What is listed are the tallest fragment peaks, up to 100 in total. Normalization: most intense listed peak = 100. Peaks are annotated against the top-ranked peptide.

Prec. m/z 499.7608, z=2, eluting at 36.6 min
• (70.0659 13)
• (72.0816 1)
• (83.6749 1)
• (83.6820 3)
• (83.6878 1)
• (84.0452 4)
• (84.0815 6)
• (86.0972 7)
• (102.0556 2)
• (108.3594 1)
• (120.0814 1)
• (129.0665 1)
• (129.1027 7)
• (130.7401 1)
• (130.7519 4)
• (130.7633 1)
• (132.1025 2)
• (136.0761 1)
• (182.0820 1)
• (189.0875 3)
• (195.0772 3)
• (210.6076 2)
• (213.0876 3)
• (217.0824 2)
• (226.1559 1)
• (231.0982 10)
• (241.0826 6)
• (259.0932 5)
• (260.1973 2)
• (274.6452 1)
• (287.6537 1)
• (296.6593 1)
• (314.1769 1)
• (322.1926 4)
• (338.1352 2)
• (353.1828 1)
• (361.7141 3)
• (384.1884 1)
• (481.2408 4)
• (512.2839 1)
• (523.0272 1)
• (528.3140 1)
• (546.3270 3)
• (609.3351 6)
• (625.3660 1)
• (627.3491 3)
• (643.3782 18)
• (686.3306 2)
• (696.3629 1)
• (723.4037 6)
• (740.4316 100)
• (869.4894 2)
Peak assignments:
132.1025 y1 +L
260.1973 y2 +K
546.3270 y5 +GTQ
643.3782 y6 +P
322.1926 y6^2+
740.4316 y7 +P
259.0932 b2 +EE
528.3140 y5-H2O
625.3660 y6-H2O
723.4037 y7-NH3
361.7141 y7-H2O^2+
241.0826 b2-H2O
338.1352 b3-H2O
102.0556 a1
231.0982 a2
353.1828 internal-PPGT
384.1884 internal-PGTQ
481.2408 internal-PPGTQ
512.2839 internal-PGTQK
609.3351 internal-PPGTQK
70.0659 immonium P
84.0452 immonium E-H2O
84.0815 immonium K-NH3
86.0972 immonium L/I
Peptide call: EEPPGTQKL [0.99]
Formula: C43H71N11O16; Error: -1.0 ppm; Share of listed intensity explained: 79%; Bonds covered: 5 of 8; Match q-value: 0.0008; Protein: 5'-3' exoribonuclease 1 (XRN1, Q8IZH2); Residues: 740-748; Precursor neutral mass: 997.507 Da

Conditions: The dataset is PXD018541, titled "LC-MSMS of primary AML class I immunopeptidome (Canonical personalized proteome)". This one is from Homo sapiens. Conditions of this sample: material: xenograft tumor from NSG mouse; clinical group: acute myeloid leukemia; extract: MHC class I peptides. Digestion enzyme: none used. Spectra from Q Exactive HF.